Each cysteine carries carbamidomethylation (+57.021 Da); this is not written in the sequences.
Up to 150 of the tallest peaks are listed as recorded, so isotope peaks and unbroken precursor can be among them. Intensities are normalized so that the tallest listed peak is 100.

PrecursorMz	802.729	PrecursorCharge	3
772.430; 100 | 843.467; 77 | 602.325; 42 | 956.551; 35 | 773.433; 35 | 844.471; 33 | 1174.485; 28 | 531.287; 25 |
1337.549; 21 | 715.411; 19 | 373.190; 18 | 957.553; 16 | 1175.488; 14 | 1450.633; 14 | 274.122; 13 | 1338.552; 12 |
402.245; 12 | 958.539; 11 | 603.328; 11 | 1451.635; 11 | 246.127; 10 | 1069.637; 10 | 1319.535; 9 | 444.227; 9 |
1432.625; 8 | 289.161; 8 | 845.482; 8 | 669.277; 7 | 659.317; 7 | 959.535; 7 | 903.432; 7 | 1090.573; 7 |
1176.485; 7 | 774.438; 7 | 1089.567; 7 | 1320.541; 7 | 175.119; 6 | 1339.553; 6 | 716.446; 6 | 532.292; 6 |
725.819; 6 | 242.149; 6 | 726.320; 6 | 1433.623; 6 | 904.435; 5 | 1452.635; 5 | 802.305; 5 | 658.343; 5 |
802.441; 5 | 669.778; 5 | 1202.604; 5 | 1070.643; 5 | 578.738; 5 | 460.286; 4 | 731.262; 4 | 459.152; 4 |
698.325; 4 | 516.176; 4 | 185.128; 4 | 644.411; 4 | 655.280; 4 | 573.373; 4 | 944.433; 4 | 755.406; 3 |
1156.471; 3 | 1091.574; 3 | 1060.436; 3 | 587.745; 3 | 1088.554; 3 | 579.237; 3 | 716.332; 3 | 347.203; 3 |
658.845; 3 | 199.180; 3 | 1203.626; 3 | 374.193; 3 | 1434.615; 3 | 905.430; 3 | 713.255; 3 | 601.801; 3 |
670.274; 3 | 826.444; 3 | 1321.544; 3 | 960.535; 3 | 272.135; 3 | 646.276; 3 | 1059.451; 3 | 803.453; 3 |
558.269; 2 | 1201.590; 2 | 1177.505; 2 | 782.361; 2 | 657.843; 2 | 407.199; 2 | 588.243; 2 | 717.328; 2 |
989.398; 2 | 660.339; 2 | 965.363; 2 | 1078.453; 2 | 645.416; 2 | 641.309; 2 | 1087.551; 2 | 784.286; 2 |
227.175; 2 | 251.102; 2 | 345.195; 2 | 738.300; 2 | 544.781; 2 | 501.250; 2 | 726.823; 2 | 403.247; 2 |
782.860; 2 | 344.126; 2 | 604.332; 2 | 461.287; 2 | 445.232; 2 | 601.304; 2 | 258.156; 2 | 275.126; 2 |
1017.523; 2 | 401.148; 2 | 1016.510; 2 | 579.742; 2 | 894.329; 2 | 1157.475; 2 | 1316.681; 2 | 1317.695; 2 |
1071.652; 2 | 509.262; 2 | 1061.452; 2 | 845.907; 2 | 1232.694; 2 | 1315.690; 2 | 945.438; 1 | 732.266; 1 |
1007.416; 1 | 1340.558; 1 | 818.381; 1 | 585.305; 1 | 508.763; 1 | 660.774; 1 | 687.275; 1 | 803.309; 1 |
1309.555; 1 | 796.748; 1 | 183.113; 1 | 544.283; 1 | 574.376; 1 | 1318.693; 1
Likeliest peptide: CLVAGGTGPMDDYLIAGLAEINR
Assignment confidence: 0.99
Molecular formula: C103H168N28O34S2 | Calculated monoisotopic mass: 2405.1719 Da | Intensity explained: 75% | Bond coverage: 20 of 22 | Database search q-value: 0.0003 | Measured neutral mass: 2405.165 Da | Termini: one end was not made by the enzyme | Residues the ladder does not order: C1-L2, P9-M10
Annotation: {"175.119": "y1", "289.161": "y2", "402.245": "y3", "531.287": "y4", "602.325": "y5", "715.411": "y6", "772.430": "y7", "843.467": "y8", "956.551": "y9", "1069.637": "y10", "1232.694": "y11", "274.122": "b2", "373.190": "b3", "444.227": "b4", "501.250": "b5", "558.269": "b6", "659.317": "b7", "716.332": "b8", "944.433": "b10", "1059.451": "b11", "1174.485": "b12", "1337.549": "b13", "1450.633": "b14", "272.135": "y2-NH3", "755.406": "y7-NH3", "826.444": "y8-NH3", "641.309": "b7-H2O", "698.325": "b8-H2O", "1156.471": "b12-H2O", "1319.535": "b13-H2O", "1432.625": "b14-H2O", "246.127": "a2", "345.195": "a3", "1309.555": "a13", "185.128": "internal IA", "199.180": "internal LI-CO", "227.175": "internal LI", "242.149": "internal IAG", "344.126": "internal PMD", "401.148": "internal GPMD", "459.152": "internal PMDD", "275.126": "b2 13C", "374.193": "b3 13C", "403.247": "y3 13C", "445.232": "b4 13C", "532.292": "y4 13C", "603.328": "y5 13C", "604.332": "y5 13C2", "773.433": "y7 13C", "774.438": "y7 13C2", "844.471": "y8 13C", "845.482": "y8 13C2", "945.438": "b10 13C", "957.553": "y9 13C", "1070.643": "y10 13C", "1071.652": "y10 13C2", "1157.475": "b12-H2O 13C", "1175.488": "b12 13C", "1176.485": "b12 13C2", "1320.541": "b13-H2O 13C", "1321.544": "b13-H2O 13C2", "1338.552": "b13 13C", "1339.553": "b13 13C2", "1340.558": "b13 13C3", "1433.623": "b14-H2O 13C", "1434.615": "b14-H2O 13C2", "1451.635": "b14 13C", "1452.635": "b14 13C2"}

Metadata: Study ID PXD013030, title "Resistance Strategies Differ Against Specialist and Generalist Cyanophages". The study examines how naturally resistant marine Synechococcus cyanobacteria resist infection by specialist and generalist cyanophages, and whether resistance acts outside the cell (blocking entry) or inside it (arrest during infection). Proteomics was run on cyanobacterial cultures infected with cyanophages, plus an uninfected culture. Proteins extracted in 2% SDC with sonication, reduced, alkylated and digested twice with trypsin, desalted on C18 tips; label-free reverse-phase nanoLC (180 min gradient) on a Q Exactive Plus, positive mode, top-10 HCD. Experimental condition: organism: Synechococcus; treatment: cyanophage infection. Peptides were generated by digestion with trypsin. For these spectra the fragmentation method was HCD.